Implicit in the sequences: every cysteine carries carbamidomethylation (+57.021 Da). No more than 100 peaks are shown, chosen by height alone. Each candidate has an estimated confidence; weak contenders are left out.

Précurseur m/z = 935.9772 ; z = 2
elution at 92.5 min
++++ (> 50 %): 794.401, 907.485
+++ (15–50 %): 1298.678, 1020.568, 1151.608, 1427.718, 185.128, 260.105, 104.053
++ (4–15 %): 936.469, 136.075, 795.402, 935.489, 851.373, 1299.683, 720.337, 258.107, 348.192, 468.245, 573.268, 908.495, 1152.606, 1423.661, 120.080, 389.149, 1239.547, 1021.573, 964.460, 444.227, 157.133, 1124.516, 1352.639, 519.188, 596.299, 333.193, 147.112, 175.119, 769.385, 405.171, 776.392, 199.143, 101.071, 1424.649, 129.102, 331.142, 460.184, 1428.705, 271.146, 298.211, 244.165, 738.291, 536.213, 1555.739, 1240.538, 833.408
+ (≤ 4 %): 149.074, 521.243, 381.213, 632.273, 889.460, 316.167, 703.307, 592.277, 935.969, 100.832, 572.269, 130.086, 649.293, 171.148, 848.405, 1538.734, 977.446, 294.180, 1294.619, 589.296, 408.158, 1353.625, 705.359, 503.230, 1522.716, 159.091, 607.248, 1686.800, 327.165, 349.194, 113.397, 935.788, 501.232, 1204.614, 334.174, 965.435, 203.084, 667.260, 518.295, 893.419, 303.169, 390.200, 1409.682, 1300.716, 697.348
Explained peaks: immonium Q 101.071 | immonium M 104.053 | immonium F 120.080 | y1-H2O 129.102 | y1-NH3 130.086 | y1 147.112 | a2 157.133 | b2 185.128 | internal AM 203.084 | internal QE 258.107 | internal MQ 260.105 | y2 294.180 | b3 316.167 | internal PTGA 327.165 | internal AMQ 331.142 | y3 381.213 | internal MQE 389.149 | internal EFM 408.158 | b4 444.227 | internal AMQE 460.184 | y4 468.245 | internal PTGASS 501.232 | internal EFMI 521.243 | internal MQEF 536.213 | b5 573.268 | y6 596.299 | y7 697.348 | b6-NH3 703.307 | y13-H2O++ 705.359 | b6 720.337 | y14-H2O++ 769.385 | y8-H2O 776.392 | y8 794.401 | y8 13C 795.402 | b7 851.373 | y9 907.485 | y9 13C 908.495 | parent++ 935.969 | a8 936.469 | b8 964.460 | y10 1020.568 | y10 13C 1021.573 | y11 1151.608 | y11 13C 1152.606 | y12 1298.678 | y12 13C 1299.683 | y13 1427.718
Sequence: LAMQEFMILPTGASSFK
Match confidence: 0.99
Chemical formula: C85H135N19O24S2; Mass error: +1.6 ppm; Explained intensity: 72%; Bond coverage: 14 of 16; Protein's organism: Marchantia polymorpha; Order not fixed by the main ion series: L1-A2, G12-A13

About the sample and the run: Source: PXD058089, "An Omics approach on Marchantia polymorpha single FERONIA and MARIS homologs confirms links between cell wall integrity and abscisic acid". The sample was obtained from Marchantia polymorpha. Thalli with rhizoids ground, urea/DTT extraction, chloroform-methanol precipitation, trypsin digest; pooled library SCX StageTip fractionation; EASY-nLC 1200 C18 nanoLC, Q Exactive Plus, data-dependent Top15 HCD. Experimental condition: run type: fraction series; material: thallus with rhizoids; pooled conditions: Tak-1, Tak-2, Mpfer-1, Mpmri-1; extract: strong cation exchange fractionation; fraction: SCX fraction 8. The protein sample was treated with trypsin for digestion. Instrument: Q Exactive Plus (fragmentation by HCD).